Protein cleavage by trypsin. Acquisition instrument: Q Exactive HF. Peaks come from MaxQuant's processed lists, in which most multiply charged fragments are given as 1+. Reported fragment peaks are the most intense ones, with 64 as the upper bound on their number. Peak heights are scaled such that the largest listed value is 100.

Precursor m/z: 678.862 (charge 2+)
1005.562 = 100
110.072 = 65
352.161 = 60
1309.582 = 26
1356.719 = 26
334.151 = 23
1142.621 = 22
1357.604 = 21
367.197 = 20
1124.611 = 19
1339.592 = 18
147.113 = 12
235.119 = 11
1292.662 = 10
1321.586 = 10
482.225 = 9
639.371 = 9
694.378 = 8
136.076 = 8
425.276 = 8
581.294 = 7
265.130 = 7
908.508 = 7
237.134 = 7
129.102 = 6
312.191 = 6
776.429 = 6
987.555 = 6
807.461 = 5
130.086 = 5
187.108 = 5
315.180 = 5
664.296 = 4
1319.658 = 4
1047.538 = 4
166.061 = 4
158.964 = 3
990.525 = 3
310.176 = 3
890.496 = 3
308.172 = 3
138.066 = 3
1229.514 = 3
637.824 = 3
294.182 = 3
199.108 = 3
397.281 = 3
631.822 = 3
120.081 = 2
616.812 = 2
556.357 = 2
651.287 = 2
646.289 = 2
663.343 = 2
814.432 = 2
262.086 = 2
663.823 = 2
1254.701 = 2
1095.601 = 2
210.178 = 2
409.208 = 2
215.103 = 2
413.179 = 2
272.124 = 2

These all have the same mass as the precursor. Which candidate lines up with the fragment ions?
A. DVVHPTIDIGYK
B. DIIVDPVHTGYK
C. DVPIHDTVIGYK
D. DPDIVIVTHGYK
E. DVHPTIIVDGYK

E
The matched b and y ions number 7 for A, 5 for B, 7 for C, 5 for D and 16 for E.

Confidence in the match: secure
Assigned peaks:
- 1005.562: y9
- 110.072: immonium H
- 352.161: b3
- 1356.719: p
- 334.151: b3-H2O
- 1142.621: y10
- 367.197: y3
- 1124.611: y10-H2O
- 147.113: y1
- 235.119: int HP
- 482.225: y4
- 639.371: int PTIIVD
- 694.378: y6
- 136.076: immonium Y
- 425.276: int PTII
- 581.294: y5
- 908.508: y8
- 237.134: int VH
- 129.102: y1-H2O
- 312.191: int PTI
- 776.429: b7
- 987.555: y9-H2O
- 807.461: y7
- 130.086: y1-NH3
- 187.108: a2
- 1047.538: b10
- 990.525: b9
- 310.176: y2
- 890.496: y8-H2O
- 294.182: int PTI-H2O
- 199.108: int PT
- 663.343: b6
- 215.103: b2
- 272.124: int VDG